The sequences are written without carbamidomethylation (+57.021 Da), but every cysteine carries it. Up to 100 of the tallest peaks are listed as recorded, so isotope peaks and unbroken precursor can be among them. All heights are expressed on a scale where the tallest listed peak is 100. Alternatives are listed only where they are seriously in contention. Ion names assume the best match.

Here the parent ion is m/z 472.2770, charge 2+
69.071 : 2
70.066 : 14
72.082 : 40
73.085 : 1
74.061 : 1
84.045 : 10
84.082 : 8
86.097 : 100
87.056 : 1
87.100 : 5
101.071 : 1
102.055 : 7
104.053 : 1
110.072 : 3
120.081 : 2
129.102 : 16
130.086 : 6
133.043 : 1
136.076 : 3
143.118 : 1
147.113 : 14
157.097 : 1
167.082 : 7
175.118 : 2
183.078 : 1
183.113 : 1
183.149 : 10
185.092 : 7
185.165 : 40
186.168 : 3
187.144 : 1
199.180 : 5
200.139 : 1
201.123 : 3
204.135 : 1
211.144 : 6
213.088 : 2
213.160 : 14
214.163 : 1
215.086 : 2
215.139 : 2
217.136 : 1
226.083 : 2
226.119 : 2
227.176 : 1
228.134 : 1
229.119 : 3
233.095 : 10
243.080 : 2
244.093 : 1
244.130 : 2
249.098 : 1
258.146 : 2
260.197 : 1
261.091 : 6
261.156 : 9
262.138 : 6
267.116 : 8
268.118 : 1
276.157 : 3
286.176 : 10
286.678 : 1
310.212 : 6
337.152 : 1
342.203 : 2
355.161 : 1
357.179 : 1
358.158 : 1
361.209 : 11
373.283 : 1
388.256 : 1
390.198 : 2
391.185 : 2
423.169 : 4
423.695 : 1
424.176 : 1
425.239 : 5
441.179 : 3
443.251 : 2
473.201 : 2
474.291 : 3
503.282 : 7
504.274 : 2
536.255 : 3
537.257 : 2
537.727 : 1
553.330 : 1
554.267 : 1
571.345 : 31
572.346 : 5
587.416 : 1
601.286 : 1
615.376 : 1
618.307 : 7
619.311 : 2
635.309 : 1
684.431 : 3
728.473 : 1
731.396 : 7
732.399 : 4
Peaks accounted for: y1 (147.11); y2 (261.16); y3 (390.20); y4 (503.28); y5 (618.31); y6 (731.40); b2 (213.16); y1-H2O (129.10); y1-NH3 (130.09); y2-NH3 (244.13); y5-NH3 (601.29); a2 (185.17); int. LL-CO (199.18); int. LD-CO (201.12); int. EN-H2O (226.08); int. LL (227.18); int. LD (229.12); int. EN (244.09); int. LLD (342.20); int. LEN (357.18); int. DLE (358.16); imm(V) (72.08); imm(E-H2O) (84.05); imm(K-NH3) (84.08); imm(L/I) (86.10); imm(N) (87.06); imm(E) (102.06); imm(V) iso1 (73.09); imm(L/I) iso1 (87.10); a2 iso1 (186.17); b2 iso1 (214.16); y5 iso1 (619.31); y6 iso1 (732.40)
Best hit: VLLDLENK
Probability correct: 99%
PTMs: none
Formula: C42H74N10O14
Calculated mass: 942.5386 Da
Precursor error: +0.9 ppm
Backbone bonds with an ion: 6 of 7
Precursor neutral mass: 942.539 Da

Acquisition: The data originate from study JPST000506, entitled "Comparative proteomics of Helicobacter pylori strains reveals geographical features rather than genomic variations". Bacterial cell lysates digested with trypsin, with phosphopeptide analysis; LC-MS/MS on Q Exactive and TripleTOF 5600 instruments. Proteins were cut into peptides with trypsin.